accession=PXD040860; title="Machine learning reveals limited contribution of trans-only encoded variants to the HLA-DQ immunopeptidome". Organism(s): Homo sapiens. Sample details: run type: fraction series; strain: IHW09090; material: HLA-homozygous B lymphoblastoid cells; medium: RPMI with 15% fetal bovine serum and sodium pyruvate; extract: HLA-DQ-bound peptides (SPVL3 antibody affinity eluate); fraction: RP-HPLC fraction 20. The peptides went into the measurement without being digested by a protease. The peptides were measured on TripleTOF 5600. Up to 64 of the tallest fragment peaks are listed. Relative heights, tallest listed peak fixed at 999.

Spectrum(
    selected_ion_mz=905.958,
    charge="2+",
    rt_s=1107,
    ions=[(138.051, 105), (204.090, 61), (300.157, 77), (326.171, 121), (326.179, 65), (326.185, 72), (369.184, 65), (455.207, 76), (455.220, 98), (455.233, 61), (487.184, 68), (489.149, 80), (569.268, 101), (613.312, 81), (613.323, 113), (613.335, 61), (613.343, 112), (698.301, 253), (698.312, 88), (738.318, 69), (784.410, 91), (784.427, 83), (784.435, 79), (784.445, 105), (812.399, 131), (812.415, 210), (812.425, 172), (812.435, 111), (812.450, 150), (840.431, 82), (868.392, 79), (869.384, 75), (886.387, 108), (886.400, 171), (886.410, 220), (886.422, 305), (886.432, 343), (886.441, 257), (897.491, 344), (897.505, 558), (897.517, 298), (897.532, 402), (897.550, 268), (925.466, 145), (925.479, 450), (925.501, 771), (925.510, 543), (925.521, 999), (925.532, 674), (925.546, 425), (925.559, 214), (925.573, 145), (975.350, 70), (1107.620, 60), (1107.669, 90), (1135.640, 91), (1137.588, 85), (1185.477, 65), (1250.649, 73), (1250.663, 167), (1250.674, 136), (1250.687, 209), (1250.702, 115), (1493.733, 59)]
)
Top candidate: VVEERQAIPLDENEGI
Certainty: 90%
Alternative assignments: nothing close
PTMs: none
Formula: C77H127N21O29
Intensity explained: 16%
Bond coverage: 7 of 15
Taxon: Homo sapiens
Measured neutral mass: 1809.901 Da
Peaks accounted for: 925.510 [b8], 897.517 [a8], 886.410 [y8], 812.425 [b7], 1250.674 [b11], 1135.640 [b10], 784.427 [a7], 840.431 [b15^2], 868.392 [y8-H2O], 300.157 [y3-H2O], 869.384 [y8-NH3], 613.335 [b5], 1493.733 [b13]